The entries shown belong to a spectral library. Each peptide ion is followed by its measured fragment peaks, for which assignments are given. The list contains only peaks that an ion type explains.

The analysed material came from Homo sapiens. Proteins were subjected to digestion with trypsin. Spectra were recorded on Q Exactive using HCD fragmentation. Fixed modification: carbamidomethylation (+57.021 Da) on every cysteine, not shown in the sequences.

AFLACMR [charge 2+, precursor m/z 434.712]
120.081   89.36 imm F / 175.119   11.77 y1 / 191.118   97.02 a2 / 219.113   33.11 b2 / 232.075   5.85 internal-AC / 289.133   7.12 y2-NH3 / 306.163   3.38 y2 / 449.163   6.16 y3-NH3 / 466.191   19.78 y3 / 537.228   73.14 y4 /
650.312   100.00 y5
Assignment confidence: 0.99